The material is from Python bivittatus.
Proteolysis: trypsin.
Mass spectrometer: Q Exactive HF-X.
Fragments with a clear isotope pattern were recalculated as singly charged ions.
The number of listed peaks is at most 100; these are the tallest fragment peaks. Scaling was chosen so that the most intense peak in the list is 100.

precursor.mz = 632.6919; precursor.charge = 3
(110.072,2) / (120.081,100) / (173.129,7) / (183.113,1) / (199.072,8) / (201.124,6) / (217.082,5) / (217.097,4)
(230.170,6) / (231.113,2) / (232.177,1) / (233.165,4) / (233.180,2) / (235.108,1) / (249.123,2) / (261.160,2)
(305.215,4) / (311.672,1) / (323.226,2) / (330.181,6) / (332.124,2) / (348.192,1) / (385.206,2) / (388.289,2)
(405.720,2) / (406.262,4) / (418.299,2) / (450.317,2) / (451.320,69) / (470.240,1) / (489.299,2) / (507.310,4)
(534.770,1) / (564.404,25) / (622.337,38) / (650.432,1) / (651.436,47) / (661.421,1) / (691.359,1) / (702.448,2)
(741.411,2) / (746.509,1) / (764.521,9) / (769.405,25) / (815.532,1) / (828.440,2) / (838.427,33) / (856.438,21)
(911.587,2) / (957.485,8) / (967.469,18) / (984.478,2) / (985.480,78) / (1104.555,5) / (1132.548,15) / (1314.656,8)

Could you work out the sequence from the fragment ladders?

The precursor ion at m/z 632.6919 carries charge 3+, so its neutral mass is 1895.054 Da.

y ladder, read from the C-terminal end, beginning with water plus a proton (19.018):
y1 451.320: +432.302 = K(+304.21)
y2 564.404: +113.084 = L/I
y3 651.436: +87.032 = S
y4 764.521: +113.085 = L/I
y5 911.587: +147.066 = F
Mass difference, last y ion to MH+: 984.47 = residues not identified by this step

b-ion series, N-terminus onward, starting at 1.007 (a proton):
b1 406.262: +405.255 = T with the terminal +304.21
b2 507.310: +101.048 = T
b3 622.337: +115.027 = D
b4 769.405: +147.068 = F
b5 856.438: +87.033 = S
b6 985.480: +129.042 = E
b7 1132.548: +147.068 = F

The assignment is (+304.21)-TTDFSEFLSIK(+304.21), and calculation gives its mass as 1895.054 Da. Telling L from I takes more than these masses.

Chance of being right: 99%
Labelled peaks: 120.081 -> imm F; 173.129 -> internal LS-CO; 183.113 -> internal LS-H2O; 199.072 -> internal TD-H2O; 201.124 -> internal LS; 217.082 -> internal TD; 217.097 -> internal FS-H2O; 233.165 -> internal FL-CO; 235.108 -> internal FS; 261.160 -> internal FL; 305.215 -> cleaved tag; 330.181 -> internal FLS-H2O; 348.192 -> internal FLS; 406.262 -> b1; 451.320 -> y1; 489.299 -> b2-H2O; 507.310 -> b2; 564.404 -> y2; 622.337 -> b3; 651.436 -> y3; 741.411 -> a4; 746.509 -> y4-H2O; 764.521 -> y4; 769.405 -> b4; 828.440 -> a5; 838.427 -> b5-H2O; 856.438 -> b5; 911.587 -> y5; 957.485 -> a6; 967.469 -> b6-H2O; 985.480 -> b6; 1104.555 -> a7; 1132.548 -> b7; 1314.656 -> b9-H2O